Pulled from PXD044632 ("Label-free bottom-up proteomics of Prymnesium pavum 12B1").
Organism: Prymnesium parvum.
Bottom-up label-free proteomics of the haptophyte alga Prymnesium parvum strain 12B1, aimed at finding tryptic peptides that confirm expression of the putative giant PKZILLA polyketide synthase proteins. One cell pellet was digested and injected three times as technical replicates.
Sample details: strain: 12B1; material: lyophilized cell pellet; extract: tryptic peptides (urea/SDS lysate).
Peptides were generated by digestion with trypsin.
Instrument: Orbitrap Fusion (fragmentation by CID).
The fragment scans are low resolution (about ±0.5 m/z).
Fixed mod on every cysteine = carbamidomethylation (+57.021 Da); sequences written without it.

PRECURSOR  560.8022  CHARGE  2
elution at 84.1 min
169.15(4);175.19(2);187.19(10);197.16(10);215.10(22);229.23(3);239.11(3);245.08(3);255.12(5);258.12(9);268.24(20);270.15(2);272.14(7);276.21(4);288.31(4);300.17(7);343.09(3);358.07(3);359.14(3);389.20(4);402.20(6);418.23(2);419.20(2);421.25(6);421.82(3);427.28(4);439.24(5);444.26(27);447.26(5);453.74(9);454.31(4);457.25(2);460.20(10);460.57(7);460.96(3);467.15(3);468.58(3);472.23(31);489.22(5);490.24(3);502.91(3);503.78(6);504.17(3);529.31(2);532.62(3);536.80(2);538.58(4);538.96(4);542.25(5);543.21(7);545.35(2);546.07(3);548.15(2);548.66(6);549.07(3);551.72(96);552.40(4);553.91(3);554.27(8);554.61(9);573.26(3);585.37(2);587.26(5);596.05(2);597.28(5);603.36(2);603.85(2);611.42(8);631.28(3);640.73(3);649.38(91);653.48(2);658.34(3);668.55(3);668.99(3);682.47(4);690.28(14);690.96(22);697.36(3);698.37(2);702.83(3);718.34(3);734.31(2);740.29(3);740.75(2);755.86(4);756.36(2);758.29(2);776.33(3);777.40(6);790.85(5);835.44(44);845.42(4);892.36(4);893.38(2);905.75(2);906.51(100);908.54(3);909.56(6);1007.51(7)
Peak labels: 906.51 y7, 551.72 precursor-H2O 2+, 649.38 y5, 835.44 y6, 472.23 b4, 444.26 a4, 215.10 b2, 268.24 b3-H2O, 187.19 a2, 197.16 b2-H2O, 258.12 a3 or y2-H2O, 453.74 y7 2+, 1007.51 y8, 421.25 y3-H2O, 439.24 y3, 276.21 y2, 682.47 b6, 845.42 b7
Leading candidate: LTAWPLYEK (0.99)
Modified residues: none
Elemental formula: C55H81N11O14
Explained intensity: 60%
Cleavages seen: 6 of 8
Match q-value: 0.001
From protein: S1 motif domain-containing protein (AB1Y20_001434, A0AB34KBN9)
Taxon: Prymnesium parvum
Order not shown by the fragments: P5-L6, E8-K9